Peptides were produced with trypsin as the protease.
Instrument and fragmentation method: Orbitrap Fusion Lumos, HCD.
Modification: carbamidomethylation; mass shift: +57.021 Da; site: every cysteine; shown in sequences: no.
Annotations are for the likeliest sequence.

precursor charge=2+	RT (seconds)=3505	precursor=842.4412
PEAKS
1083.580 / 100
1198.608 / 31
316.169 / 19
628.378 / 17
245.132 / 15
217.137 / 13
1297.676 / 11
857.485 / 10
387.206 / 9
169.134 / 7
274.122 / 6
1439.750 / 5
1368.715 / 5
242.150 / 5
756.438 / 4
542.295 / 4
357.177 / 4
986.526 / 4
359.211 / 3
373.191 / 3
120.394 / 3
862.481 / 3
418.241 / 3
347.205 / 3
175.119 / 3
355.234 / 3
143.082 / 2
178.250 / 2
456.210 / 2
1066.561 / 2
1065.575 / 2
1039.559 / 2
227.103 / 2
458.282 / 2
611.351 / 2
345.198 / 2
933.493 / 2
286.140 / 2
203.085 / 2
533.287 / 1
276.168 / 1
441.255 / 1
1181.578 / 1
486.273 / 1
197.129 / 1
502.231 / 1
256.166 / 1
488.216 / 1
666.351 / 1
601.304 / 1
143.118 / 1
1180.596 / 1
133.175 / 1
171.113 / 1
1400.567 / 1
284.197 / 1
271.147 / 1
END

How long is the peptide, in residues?
Its length is 16 residues.

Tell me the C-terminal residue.
Arginine [R].

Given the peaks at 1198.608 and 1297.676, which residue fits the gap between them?
The gap equals 99.068 and corresponds to valine (V), which has a residue mass of 99.068.

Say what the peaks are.
175.119 y1 +R
276.168 y2 +T
347.205 y3 +A
418.241 y4 +A
628.378 y6 +PL
756.438 y7 +Q
857.485 y8 +T
986.526 y9 +E
1083.580 y10 +P
542.295 y10(2+)
1198.608 y11 +D
1297.676 y12 +V
1368.715 y13 +A
1439.750 y14 +A
245.132 b2 +LM
316.169 b3 +A
387.206 b4 +A
486.273 b5 +V
601.304 b6 +D
611.351 y6-NH3
1065.575 y10-H2O
1066.561 y10-NH3
533.287 y10-H2O(2+)
1180.596 y11-H2O
1181.578 y11-NH3
217.137 a2
359.211 a4
458.282 a5
143.082 int. AA
143.118 int. AV-CO
171.113 int. AV
203.085 int. MA
227.103 int. PE
242.150 int. AAV
256.166 int. LAA
274.122 int. MAA
286.140 int. AVD
357.177 int. AAVD
373.191 int. MAAV
456.210 int. PETQ
666.351 int. PETQPL

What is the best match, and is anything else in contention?
LMAAVDPETQPLAATR (99%)

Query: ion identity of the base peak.
m/z 1083.580 is y10: the last 10 residues (PETQPLAATR), charge 1+.

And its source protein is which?
ATP synthase gamma chain (atpG, O05432), residues 56 to 71 (shared; other genes: 1).